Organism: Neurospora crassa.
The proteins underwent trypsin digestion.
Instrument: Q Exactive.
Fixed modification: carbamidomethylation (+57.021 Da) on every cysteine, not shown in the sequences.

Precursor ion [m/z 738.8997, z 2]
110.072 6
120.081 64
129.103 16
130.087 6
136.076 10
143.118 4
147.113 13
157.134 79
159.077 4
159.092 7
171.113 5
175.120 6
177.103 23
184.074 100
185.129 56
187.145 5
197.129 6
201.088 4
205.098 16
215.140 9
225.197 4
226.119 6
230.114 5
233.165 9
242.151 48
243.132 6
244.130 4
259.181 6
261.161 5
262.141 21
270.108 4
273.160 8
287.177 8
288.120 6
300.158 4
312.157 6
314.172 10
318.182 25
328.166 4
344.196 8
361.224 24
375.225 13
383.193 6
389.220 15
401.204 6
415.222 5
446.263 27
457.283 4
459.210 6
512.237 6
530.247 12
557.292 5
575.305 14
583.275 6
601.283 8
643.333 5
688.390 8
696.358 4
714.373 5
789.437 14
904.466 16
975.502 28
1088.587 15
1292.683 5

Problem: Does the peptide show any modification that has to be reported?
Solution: Negative.

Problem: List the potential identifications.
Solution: ALGFLADTLEALDK (prob. 99%)

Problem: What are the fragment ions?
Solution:
immonium F: 120.081
y1-H2O: 129.103
y1-NH3: 130.087
internal LG-CO: 143.118
y1: 147.113
a2: 157.134
internal LG: 171.113
internal GF-CO: 177.103
b2: 185.129
internal TL-CO: 187.145
internal TL-H2O: 197.129
internal EA: 201.088
internal GF: 205.098
internal TL: 215.140
internal FL-CO: 233.165
b3: 242.151
y2-H2O: 244.130
internal FL: 261.161
y2: 262.141
internal ADT-H2O: 270.108
internal ADT: 288.120
internal LAD: 300.158
internal LEA: 314.172
internal LGF: 318.182
a4: 361.224
y3: 375.225
b4: 389.220
internal LADT: 401.204
internal TLEA: 415.222
y4: 446.263
internal DTLE: 459.210
y5-H2O: 557.292
y5: 575.305
y6: 688.390
y7: 789.437
y8: 904.466
y9: 975.502
y10: 1088.587
y12: 1292.683

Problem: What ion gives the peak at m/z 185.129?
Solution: The ion b2 accounts for m/z 185.129: the first 2 residues (AL), charge 1+.

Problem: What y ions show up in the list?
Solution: y1, y2, y3, y4, y5, y6, y7, y8, y9, y10 and y12.